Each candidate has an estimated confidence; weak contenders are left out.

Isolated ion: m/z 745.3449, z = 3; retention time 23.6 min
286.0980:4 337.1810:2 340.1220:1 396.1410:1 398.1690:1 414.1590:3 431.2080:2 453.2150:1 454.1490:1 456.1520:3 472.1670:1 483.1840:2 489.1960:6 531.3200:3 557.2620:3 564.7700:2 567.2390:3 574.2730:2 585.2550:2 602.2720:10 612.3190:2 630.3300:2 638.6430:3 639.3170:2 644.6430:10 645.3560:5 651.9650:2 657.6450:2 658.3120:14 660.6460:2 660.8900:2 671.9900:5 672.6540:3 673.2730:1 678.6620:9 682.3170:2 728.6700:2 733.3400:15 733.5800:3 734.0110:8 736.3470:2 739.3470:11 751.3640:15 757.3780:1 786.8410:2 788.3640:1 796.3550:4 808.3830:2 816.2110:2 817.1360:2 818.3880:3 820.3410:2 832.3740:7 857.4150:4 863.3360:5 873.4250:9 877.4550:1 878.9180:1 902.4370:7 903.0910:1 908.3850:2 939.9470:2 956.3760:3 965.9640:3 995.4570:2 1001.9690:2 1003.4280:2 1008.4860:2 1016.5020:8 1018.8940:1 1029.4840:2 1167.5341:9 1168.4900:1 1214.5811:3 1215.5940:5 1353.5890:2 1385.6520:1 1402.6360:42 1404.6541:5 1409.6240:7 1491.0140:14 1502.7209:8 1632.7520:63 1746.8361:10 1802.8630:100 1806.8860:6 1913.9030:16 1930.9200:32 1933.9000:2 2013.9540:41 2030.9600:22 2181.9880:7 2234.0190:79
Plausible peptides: {"DSTQGLMVSTSDHETGGLATAR": "99%"}
Modifications: none
Molecular formula: C89H148N28O37S
Precursor error: -6.8 ppm
Bond coverage: 11 of 21
Protein: Alkaline phosphatase (PDIGIT_LOCUS8056, A0A9W4UF01)
Protein's organism: Periconia digitata
Observed mass: 2233.013 Da
Ion assignments:
- 286.0980: b3-H2O
- 340.1220: int(SDH)
- 414.1590: b4-H2O
- 472.1670: b5-NH3
- 483.1840: int(DHET)
- 489.1960: b5
- 531.3200: y5
- 585.2550: b6-NH3
- 602.2720: b6
- 645.3560: y7
- 658.3120: y13²⁺
- 739.3470: parent-H2O³⁺
- 751.3640: y15²⁺
- 786.8410: b15-NH3²⁺
- 808.3830: y16-NH3²⁺
- 832.3740: b8
- 873.4250: y17²⁺
- 965.9640: y19²⁺
- 1003.4280: b10-NH3
- 1016.5020: y20²⁺
- 1214.5811: y12
- 1215.5940: y12 isotope
- 1385.6520: y14-NH3
- 1402.6360: y14
- 1632.7520: y16
- 1802.8630: y18
- 1913.9030: y19-NH3
- 1930.9200: y19
- 2013.9540: y20-H2O
- 2234.0190: parent

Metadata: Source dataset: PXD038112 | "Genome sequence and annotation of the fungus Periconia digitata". The sample derives from Periconia digitata. Sample conditions: strain: Y3 (CNCM I-4278); material: mycelium. The peptides result from digestion with trypsin. Recorded on timsTOF Pro.